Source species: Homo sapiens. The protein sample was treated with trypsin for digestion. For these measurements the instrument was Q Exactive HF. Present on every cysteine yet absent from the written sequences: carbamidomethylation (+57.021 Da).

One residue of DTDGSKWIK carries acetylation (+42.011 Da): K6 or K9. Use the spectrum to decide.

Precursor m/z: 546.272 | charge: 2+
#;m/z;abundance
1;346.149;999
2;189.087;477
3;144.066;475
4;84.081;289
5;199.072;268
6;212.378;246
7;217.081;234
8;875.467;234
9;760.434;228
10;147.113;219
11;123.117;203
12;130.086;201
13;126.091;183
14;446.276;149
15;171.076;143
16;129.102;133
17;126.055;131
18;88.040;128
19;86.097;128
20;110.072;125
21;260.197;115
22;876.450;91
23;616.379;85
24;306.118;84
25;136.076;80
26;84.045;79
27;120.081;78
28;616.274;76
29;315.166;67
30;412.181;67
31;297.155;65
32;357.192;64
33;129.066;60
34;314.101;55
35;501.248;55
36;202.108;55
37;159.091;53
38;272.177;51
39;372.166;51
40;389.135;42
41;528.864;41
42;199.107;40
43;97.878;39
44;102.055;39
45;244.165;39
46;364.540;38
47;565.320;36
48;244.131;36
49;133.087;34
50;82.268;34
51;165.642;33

It sits on K6: DTDGSK[Acetyl]WIK. Modification at K6 explains y1+ at 147.113, y2+ at 260.197 and y3+ at 446.276; modification at K9 does not.

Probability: 99%
Peak identities: [(189.087, "a2+"), (84.081, "imm K-NH3"), (199.072, "b2-H2O+"), (217.081, "b2+"), (875.467, "y7+"), (760.434, "y6+"), (147.113, "y1+"), (130.086, "y1-NH3+"), (126.091, "imm K(ac)-NH3"), (446.276, "y3+"), (129.102, "y1-H2O+"), (88.040, "a1+"), (86.097, "imm L/I"), (260.197, "y2+"), (616.379, "y4+"), (315.166, "internal GSK[Acetyl]"), (297.155, "internal GSK[Acetyl]-H2O"), (314.101, "b3-H2O+"), (501.248, "internal GSK[Acetyl]W"), (159.091, "imm W"), (389.135, "b4+")]